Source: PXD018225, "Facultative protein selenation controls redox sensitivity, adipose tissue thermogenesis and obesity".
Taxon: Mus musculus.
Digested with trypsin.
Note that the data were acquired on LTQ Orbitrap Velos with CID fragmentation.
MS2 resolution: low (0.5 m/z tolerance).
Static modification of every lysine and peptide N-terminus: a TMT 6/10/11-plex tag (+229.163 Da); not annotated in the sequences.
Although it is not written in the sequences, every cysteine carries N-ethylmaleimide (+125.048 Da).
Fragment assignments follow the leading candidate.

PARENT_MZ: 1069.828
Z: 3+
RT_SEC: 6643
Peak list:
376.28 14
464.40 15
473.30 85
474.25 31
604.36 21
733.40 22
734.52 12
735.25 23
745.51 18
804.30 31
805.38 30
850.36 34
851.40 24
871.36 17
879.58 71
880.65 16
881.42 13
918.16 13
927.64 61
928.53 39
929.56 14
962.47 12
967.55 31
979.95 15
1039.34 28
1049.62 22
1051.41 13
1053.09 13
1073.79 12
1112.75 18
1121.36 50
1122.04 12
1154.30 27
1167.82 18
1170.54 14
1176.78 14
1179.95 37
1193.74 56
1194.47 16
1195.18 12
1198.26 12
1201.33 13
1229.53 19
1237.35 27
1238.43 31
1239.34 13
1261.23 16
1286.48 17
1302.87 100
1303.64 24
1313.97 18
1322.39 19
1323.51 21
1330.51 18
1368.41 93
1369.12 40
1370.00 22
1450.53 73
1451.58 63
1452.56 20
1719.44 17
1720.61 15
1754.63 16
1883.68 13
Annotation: 376.28 is y1 +K, 473.30 is y2 +P, 604.36 is y3 +M, 733.40 is y4 +E, 804.30 is y5 +A, 967.55 is y6 +Y, 879.58 is y13++, 1179.95 is y17++, 1330.51 is y19++ +WD, 735.25 is b4, 850.36 is b5 +D, 1322.39 is b8 +PCF, 1450.53 is b9 +Q, 1121.36 is b16++, 1238.43 is b18++ +YA, 1302.87 is b19++ +E, 1368.41 is b20++ +M, 1051.41 is y7-NH3, 1122.04 is y16-H2O++, 1170.54 is y17-H2O++, 1193.74 is b17-H2O++, 474.25 is y2 isotope, 734.52 is y4 isotope, 1451.58 is b9 isotope
Shortlist: {"DFGWDPCFQPDGYEQTYAEMPK": 0.99}
Elemental formula: C141[13C]8H205N29[15N]2O44S2
Calculated mass: 3206.4407 Da
Intensity explained: 55%
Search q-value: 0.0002
Organism: Mus musculus
Measured neutral mass: 3206.462 Da